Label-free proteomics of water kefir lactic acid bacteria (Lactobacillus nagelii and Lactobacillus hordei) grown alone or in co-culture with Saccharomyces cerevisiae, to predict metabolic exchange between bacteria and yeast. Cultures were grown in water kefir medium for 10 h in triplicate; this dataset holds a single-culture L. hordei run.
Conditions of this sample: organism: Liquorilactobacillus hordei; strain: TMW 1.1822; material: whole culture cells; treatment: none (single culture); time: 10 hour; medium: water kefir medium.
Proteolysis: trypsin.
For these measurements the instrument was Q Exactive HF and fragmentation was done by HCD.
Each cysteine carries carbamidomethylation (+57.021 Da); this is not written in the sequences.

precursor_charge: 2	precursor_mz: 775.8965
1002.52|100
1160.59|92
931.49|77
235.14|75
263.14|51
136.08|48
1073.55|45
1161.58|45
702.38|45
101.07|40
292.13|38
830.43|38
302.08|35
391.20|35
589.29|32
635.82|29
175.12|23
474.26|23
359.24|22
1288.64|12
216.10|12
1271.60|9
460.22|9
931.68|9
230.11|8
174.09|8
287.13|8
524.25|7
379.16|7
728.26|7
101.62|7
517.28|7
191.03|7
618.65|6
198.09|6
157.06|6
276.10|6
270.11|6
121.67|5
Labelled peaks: 175.12 -> y1 +R | 359.24 -> y3 +AI | 474.26 -> y4 +D | 589.29 -> y5 +D | 702.38 -> y6 +I | 830.43 -> y7 +Q | 931.49 -> y8 +T | 1002.52 -> y9 +A | 1073.55 -> y10 +A | 1160.59 -> y11 +S | 1288.64 -> y12 +Q | 263.14 -> b2 +VY | 391.20 -> b3 +Q | 1271.60 -> y12-NH3 | 635.82 -> y12-H2O(2+) | 460.22 -> b4-H2O | 235.14 -> a2 | 198.09 -> internal QS-H2O | 216.10 -> internal QS | 230.11 -> internal TQ | 287.13 -> internal QSA | 292.13 -> internal YQ | 379.16 -> internal YQS | 101.07 -> imm. Q | 136.08 -> imm. Y
ID: VYQSAATQIDDAIR
Conf.: 0.99
Monoisotopic mass: 1549.7736 Da | Precursor mass error: +3.1 ppm | Backbone bonds with an ion: 11 of 13 | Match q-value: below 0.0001 | Precursor neutral mass: 1549.778 Da | Order not shown by the fragments: V1-Y2, A12-I13